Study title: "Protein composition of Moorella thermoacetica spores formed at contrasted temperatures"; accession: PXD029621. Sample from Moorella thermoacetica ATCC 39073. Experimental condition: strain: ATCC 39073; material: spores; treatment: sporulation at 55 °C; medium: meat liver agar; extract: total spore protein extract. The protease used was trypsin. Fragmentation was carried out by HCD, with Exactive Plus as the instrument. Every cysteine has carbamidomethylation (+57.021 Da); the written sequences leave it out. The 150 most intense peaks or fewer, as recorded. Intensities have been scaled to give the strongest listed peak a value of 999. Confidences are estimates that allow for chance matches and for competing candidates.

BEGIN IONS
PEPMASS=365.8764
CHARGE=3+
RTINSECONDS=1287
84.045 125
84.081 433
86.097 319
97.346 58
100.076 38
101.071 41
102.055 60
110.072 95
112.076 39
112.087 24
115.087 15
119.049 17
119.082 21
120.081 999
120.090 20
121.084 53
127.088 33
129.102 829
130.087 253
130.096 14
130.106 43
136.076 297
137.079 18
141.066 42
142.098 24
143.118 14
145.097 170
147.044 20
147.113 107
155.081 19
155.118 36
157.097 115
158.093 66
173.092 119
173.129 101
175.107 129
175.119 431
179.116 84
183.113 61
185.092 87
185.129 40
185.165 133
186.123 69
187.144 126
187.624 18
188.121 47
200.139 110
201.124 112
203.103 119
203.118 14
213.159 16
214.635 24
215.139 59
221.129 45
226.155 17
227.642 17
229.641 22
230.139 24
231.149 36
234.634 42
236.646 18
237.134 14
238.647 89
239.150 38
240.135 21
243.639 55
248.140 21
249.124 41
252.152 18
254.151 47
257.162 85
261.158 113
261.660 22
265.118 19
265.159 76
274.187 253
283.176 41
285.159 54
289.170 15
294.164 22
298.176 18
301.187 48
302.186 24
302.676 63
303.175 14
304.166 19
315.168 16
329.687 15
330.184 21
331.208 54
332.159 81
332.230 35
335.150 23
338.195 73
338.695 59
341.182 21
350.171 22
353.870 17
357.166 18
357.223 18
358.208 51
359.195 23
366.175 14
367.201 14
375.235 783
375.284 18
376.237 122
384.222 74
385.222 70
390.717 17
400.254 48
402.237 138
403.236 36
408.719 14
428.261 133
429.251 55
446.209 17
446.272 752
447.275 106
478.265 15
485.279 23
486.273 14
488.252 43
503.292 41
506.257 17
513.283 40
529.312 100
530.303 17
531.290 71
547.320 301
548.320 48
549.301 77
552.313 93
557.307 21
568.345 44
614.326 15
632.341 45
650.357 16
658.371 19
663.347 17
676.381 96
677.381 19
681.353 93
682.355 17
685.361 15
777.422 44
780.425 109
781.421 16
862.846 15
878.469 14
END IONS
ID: AKTTFTATVR [confident]
Modifications: none
Molecular formula: C48H82N14O15
Calculated monoisotopic mass: 1094.6084 Da
Precursor mass error: -0.9 ppm
Matched intensity: 57%
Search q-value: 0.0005
Precursor neutral mass: 1094.607 Da
Stretches of unproven order: A1-K2
Assignments:
y1 175.119
y2 274.187
y3 375.235
y3 2+ 188.121
y4 446.272
y5 547.320
b2 200.139
b3 301.187
b4 402.237
b5 549.301
b6 650.357
y1-NH3 158.093
y2-NH3 257.162
y3-H2O 357.223
y3-NH3 358.208
y3-H2O 2+ 179.116
y4-H2O 428.261
y4-H2O 2+ 214.635
y5-H2O 529.312
y5-H2O 2+ 265.159
y6-H2O 676.381
y7-H2O 777.422
y8-H2O 878.469
b2-NH3 183.113
b3-H2O 283.176
b4-H2O 384.222
b5-H2O 531.290
b6-H2O 632.341
int. TA-CO 145.097
int. TA-H2O 155.081
int. TA 173.092
int. TV-CO 173.129
int. TT-CO 175.107
int. TT-H2O 185.092
int. TV 201.124
int. TT 203.103
int. TF-CO 221.129
int. TF 249.124
int. TTF-H2O 332.159
int. TTF 350.171
int. KTTF 478.265
K-NH3 immonium 84.081
R-NH3 immonium 112.087
F immonium 120.081
F immonium isotope 121.084
y3 isotope 376.237
b4 isotope 403.236
y4 isotope 447.275
y5 isotope 548.320
y6-H2O isotope 677.381